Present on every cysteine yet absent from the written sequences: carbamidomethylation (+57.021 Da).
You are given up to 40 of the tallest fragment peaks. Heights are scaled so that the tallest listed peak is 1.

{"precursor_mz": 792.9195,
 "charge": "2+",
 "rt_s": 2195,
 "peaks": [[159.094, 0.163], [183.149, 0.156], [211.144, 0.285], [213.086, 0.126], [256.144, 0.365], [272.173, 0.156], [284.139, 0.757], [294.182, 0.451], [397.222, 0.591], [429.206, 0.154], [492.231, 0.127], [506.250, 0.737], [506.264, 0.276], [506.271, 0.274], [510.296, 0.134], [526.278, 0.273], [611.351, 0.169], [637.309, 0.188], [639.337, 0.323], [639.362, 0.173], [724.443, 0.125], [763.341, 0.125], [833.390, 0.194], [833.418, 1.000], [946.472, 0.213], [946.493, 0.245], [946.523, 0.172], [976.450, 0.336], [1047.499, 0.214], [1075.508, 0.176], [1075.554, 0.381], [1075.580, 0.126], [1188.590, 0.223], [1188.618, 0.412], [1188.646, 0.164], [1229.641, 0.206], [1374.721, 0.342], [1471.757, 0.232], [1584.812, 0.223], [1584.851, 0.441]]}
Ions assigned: 833.418 y7; 284.139 PW internal; 397.222 b3; 294.182 y2; 1584.851 precursor; 1075.554 y9; 256.144 PW-CO internal; 1374.721 y11; 211.144 b2; 506.264 y4; 946.493 y8; 1471.757 y12; 637.309 y5; 639.362 b5; 1188.646 y10; 159.094 immonium W; 183.149 a2; 213.086 PD internal
Peptide: IPWIELPVMPDFK - 0.99
PTMs: none
Chemical formula: C78H117N15O18S
Theoretical neutral mass: 1583.8422 Da
Precursor mass error: -11.2 ppm
Explained intensity: 55%
Cleavages seen: 9 of 12
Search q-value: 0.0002
Protein: Signal peptidase I (lepB, O25300)
Species: Helicobacter pylori
Precursor neutral mass: 1583.824 Da
Order not shown by the fragments: P7-V8, P10-D11, F12-K13

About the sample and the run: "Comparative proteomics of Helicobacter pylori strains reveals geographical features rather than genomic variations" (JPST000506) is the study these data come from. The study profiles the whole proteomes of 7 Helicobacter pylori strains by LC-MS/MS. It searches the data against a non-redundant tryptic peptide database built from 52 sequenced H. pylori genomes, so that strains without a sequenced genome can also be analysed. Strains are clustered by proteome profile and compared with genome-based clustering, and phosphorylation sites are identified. The sample: organism: Helicobacter pylori. The protease here was trypsin.